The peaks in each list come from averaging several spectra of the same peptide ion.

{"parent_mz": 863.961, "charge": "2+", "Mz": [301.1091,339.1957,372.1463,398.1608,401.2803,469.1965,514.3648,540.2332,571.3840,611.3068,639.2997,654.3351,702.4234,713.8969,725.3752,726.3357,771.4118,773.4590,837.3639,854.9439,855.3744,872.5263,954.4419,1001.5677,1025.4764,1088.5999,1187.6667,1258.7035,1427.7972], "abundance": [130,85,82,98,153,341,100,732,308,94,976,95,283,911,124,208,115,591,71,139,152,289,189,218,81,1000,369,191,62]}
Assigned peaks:
401.28 → y3 +LLR
514.36 → y4 +L
571.38 → y5 +G
702.42 → y6 +M
773.46 → y7 +A
872.53 → y8 +V
1001.57 → y9 +E
1088.60 → y10 +S
1187.67 → y11 +V
1258.70 → y12 +A
713.90 → y14^2 +PA
771.41 → y15^2 +D
301.11 → b4
398.16 → b5 +P
469.20 → b6 +A
540.23 → b7 +A
639.30 → b8 +V
726.34 → b9 +S
855.37 → b10 +E
954.44 → b11 +V
1025.48 → b12 +A
837.36 → b10-H2O
611.31 → a8
854.94 → parent-H2O^2
339.20 → PAAV internal
First choice: GGADPAAVSEVAMGLLLR 99%
Modifications: none
Elemental formula: C74H127N21O24S
Monoisotopic mass: 1725.9084 Da
Intensity explained: 96%
Bond coverage: 13 of 17
Stretches of unproven order: G1-A3, L16-R18

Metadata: Species of origin: Zea mays. Fragmentation: CID.